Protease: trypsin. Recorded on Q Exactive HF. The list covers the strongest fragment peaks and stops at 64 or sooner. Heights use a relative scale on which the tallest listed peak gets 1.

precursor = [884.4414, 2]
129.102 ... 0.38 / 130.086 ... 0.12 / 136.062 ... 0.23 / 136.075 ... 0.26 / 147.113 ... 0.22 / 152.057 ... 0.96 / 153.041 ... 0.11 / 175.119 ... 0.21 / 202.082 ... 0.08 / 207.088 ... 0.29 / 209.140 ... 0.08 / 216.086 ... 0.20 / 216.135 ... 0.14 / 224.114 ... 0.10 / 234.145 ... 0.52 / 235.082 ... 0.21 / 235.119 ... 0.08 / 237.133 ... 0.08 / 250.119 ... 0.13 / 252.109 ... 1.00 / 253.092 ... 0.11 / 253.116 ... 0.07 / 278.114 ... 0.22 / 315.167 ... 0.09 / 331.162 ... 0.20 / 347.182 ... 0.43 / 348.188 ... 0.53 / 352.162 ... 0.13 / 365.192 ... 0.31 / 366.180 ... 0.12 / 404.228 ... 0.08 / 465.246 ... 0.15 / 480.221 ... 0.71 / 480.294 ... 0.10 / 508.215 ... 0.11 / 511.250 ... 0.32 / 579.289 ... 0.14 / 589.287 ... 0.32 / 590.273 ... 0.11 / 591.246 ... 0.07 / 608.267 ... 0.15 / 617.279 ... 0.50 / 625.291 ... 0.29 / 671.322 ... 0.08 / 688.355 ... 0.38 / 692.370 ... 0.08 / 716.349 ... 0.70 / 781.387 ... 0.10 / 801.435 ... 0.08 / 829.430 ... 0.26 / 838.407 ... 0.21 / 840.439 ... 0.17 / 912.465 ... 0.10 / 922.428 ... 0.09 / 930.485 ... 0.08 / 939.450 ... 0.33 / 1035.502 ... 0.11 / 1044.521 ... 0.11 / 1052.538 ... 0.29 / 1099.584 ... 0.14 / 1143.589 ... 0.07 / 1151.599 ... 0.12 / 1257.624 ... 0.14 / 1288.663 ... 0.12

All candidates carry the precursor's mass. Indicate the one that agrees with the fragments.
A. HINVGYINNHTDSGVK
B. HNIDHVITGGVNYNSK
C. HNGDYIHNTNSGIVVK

Answer: B (HNIDHVITGGVNYNSK). The b and y ions that match come to 2 for A, 21 for B and 2 for C.

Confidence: confident
Peaks accounted for: 147.113 is y1 | 234.145 is y2 | 348.188 is y3 | 511.250 is y4 | 625.291 is y5 | 781.387 is y7 | 838.407 is y8 | 939.450 is y9 | 1052.538 is y10 | 1151.599 is y11 | 1288.663 is y12 | 252.109 is b2 | 365.192 is b3 | 480.221 is b4 | 617.279 is b5 | 716.349 is b6 | 829.430 is b7 | 930.485 is b8 | 1044.521 is b10 | 1143.589 is b11 | 1257.624 is b12 | 129.102 is y1-H2O | 130.086 is y1-NH3 | 216.135 is y2-H2O | 331.162 is y3-NH3 | 608.267 is y5-NH3 | 922.428 is y9-NH3 | 1035.502 is y10-NH3 | 235.082 is b2-NH3 | 347.182 is b3-H2O | 912.465 is b8-H2O | 224.114 is a2 | 589.287 is a5 | 688.355 is a6 | 801.435 is a7 | 202.082 is int(NS) | 209.140 is int(HV-CO) | 237.133 is int(HV) | 250.119 is int(NY-CO) | 253.092 is int(DH) | 278.114 is int(NY) | 315.167 is int(TGGV) | 352.162 is int(DHV) | 366.180 is int(IDH) | 465.246 is int(IDHV) | 136.075 is Y immonium